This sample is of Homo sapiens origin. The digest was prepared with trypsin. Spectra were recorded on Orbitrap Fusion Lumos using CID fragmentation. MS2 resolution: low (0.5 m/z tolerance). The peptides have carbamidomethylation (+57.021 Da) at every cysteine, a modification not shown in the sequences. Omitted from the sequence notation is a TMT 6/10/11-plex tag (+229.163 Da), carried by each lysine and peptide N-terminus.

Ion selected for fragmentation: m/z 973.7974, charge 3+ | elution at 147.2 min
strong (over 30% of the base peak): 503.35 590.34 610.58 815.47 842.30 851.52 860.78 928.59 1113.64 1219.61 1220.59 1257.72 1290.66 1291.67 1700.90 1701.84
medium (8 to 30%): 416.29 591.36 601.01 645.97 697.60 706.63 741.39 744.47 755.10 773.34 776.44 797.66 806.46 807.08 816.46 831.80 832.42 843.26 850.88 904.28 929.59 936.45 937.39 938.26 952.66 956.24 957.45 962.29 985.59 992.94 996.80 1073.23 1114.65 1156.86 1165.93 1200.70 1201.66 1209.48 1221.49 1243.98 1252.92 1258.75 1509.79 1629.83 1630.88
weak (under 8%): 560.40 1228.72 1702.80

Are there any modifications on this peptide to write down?
No reportable modification.

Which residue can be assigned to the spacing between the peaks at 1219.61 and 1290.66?
The distance between the peaks is 71.05, which fits the residue mass of alanine (A), 71.04.

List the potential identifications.
AAMGPSALGQSGPGSMAPWCSVSSGPSR - 99%

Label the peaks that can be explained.
- 416.29: y4
- 590.34: y6
- 776.44: y8
- 936.45: y9
- 1219.61: y11
- 610.58: y11^2
- 1290.66: y12
- 645.97: y12^2
- 755.10: y14^2
- 831.80: y16^2
- 860.78: y17^2
- 904.28: y18^2
- 996.80: y20^2
- 560.40: b4
- 744.47: b6
- 928.59: b8
- 985.59: b9
- 1113.64: b10
- 1200.70: b11
- 601.01: b11^2
- 1257.72: b12
- 706.63: b14^2
- 1629.83: b16
- 1700.90: b17
- 850.88: b17^2
- 992.94: b19^2
- 1165.93: b22^2
- 1252.92: b24^2
- 697.60: b14-18^2
- 806.46: b16-18^2
- 842.30: b17-18^2
- 503.35: y5 or b3
- 815.47: b7 or b16^2
- 1209.48: b23^2 or y25^2
- 591.36: y6 13C
- 929.59: b8 13C
- 937.39: y9 13C
- 1114.65: b10 13C
- 1201.66: b11 13C
- 1220.59: y11 13C
- 1258.75: b12 13C
- 1291.67: y12 13C
- 1630.88: b16 13C

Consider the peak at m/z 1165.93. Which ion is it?
The ion observed at m/z 1165.93 is b22^2. It represents the first 22 residues (AAMGPSALGQSGPGSMAPWCSV), charge 2+.

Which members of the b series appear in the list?
b4, b6, b8, b9, b10, b11, b12, b14, b16, b17, b19, b22 and b24.

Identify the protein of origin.
THO complex subunit 3 (THOC3, Q96J01), residues 6 to 33.

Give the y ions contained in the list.
y4, y6, y8, y9, y11, y12, y14, y16, y17, y18 and y20.